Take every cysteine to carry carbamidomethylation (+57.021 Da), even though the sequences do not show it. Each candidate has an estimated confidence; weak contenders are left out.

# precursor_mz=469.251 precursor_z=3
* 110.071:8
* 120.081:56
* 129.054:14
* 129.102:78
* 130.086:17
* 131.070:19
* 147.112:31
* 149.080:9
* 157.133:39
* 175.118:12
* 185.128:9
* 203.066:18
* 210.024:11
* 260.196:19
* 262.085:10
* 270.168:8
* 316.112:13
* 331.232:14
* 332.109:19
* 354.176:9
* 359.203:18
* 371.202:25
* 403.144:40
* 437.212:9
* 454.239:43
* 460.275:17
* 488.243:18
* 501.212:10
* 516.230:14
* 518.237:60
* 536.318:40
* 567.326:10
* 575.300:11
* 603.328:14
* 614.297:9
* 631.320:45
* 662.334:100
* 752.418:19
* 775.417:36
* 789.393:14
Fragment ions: 147.112: y1 +K, 260.196: y2 +I, 331.232: y3 +A, 460.275: y4 +E, 575.300: y5 +D, 662.334: y6 +S, 775.417: y7 +L, 371.202: b3 +KQN, 518.237: b4 +M(+15.99), 631.320: b5 +I, 129.102: y1-18, 130.086: y1-17, 120.081: b2-18^2, 354.176: b3-17, 454.239: b4-64, 501.212: b4-17, 567.326: b5-64, 614.297: b5-17, 603.328: a5, 157.133: int(AI-28), 185.128: int(AI), 203.066: int(SD), 262.085: int(NM(+15.99)), 316.112: int(DEA), 332.109: int(SDE), 403.144: int(SDEA)
Matches:
1) KQNM(+15.99)ILSDEAIK: near certain, 99%
Share of listed intensity explained: 78%
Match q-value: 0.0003
Protein: Transport and Golgi organization protein 1 homolog (MIA3, Q5JRA6)
Residues: 1253-1264

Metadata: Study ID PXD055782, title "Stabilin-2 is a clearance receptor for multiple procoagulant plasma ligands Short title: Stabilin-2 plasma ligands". Organism: Homo sapiens. Sample details: material: cultured cells incubated with human plasma; treatment: human plasma and biotin (TurboID proximity labeling); extract: streptavidin pull-down of biotinylated proteins. The sample was digested using trypsin. MS instrument: Q Exactive | fragmentation: HCD.